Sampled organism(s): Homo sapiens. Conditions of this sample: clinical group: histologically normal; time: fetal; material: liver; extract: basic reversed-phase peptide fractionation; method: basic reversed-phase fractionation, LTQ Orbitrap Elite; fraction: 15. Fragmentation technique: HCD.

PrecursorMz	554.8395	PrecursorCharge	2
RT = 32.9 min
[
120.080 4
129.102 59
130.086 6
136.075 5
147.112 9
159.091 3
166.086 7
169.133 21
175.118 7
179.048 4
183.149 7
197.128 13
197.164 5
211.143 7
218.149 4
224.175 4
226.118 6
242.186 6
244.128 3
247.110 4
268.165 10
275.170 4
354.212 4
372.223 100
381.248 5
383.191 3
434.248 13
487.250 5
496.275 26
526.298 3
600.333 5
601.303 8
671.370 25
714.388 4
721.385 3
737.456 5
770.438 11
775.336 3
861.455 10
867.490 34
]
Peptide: KLPVALDPGAK [99%]
Elemental formula: C51H89N13O14
Calculated monoisotopic mass: 1107.6652 Da
Precursor error: -0.7 ppm
Cleavages seen: 9 of 10
Protein match: Dolichyl-diphosphooligosaccharide--protein glycosyltransferase subunit 1 (RPN1, P04843)
Position in protein: 116-126
Assigned peaks:
- 129.102: y1-H2O
- 130.086: y1-NH3
- 147.112: y1
- 169.133: internal-PV-CO
- 183.149: internal-LP-CO
- 197.128: internal-PV
- 211.143: internal-LP
- 218.149: y2
- 224.175: b2-H2O
- 226.118: internal-PGA
- 242.186: b2
- 244.128: y5 2+
- 268.165: internal-PVA
- 275.170: y3
- 354.212: y4-H2O
- 372.223: y4
- 381.248: internal-LPVA
- 383.191: internal-LDPG
- 434.248: y9 2+
- 487.250: y5
- 496.275: internal-PVALD
- 600.333: y6
- 671.370: y7
- 737.456: b7
- 770.438: y8
- 867.490: y9